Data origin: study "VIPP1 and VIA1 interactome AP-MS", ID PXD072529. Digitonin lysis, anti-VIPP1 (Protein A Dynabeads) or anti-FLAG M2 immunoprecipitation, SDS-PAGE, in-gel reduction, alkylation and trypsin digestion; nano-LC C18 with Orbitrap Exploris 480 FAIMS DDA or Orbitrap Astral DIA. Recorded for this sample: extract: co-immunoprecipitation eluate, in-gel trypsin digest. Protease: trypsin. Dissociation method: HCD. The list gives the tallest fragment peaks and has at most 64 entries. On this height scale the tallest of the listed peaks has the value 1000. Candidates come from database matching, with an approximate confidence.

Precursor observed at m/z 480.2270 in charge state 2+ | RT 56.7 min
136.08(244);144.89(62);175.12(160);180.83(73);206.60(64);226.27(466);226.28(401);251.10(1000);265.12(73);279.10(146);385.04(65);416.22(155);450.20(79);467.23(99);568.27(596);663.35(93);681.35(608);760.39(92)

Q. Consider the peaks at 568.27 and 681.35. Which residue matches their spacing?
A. The residue matching the gap of 113.08 is leucine or isoleucine (L/I), residue mass 113.08.

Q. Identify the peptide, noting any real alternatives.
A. DYLTYER (near certain, 98%)

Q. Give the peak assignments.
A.
mz,ion
175.12,y1
467.23,y3
568.27,y4
681.35,y5
279.10,b2
450.20,y3-NH3
663.35,y5-H2O
251.10,a2
265.12,internal TY
136.08,immonium Y

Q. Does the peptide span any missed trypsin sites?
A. Zero missed sites.

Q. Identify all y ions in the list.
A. y1, y3, y4 and y5.

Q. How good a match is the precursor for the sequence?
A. Expected m/z 480.2271; deviation -0.2 ppm.

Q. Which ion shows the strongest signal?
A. The peak at m/z 251.10 comes from a2, that is, the first 2 residues (DY), charge 1+, minus CO.